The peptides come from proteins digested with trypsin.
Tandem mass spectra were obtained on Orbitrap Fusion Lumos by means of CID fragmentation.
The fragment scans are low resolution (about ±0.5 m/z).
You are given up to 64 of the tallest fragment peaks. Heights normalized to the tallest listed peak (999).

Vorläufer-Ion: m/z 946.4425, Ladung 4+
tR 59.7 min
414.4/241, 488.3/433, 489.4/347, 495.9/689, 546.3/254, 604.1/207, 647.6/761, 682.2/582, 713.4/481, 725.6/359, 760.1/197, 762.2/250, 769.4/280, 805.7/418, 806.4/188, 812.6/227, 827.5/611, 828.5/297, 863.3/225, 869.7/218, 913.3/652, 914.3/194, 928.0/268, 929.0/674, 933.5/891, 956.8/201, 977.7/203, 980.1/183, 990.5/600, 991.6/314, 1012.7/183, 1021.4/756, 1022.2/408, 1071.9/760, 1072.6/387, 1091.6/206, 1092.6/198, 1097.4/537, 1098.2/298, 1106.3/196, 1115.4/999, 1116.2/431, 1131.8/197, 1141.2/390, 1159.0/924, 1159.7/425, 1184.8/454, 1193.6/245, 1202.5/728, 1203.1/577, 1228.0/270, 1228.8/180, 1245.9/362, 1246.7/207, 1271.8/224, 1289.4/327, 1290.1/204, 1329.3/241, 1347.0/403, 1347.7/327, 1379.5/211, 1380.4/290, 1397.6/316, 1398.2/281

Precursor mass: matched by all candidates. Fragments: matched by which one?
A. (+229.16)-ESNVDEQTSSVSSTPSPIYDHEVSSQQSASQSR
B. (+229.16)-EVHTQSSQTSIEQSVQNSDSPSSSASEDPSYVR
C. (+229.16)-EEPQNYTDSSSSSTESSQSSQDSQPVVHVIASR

C
Tally of matched b and y ions: 3 for A, 4 for B and 23 for C.

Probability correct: 0.99
Matched peaks: 414.4 -> b5(2+), 488.3 -> b2, 546.3 -> b7(2+), 713.4 -> b4, 762.2 -> y14(2+), 805.7 -> y15(2+), 827.5 -> b5, 828.5 -> b5 13C, 869.7 -> y16(2+), 913.3 -> y17(2+), 956.8 -> y18(2+), 977.7 -> y9, 980.1 -> b16(2+), 990.5 -> b6, 991.6 -> b6 13C, 1021.4 -> y19(2+), 1071.9 -> y20(2+), 1091.6 -> b7, 1106.3 -> y21-18(2+), 1115.4 -> y21(2+), 1159.0 -> y22(2+), 1202.5 -> y23(2+), 1245.9 -> y24(2+), 1289.4 -> y25(2+), 1347.0 -> y26(2+), 1397.6 -> y27(2+)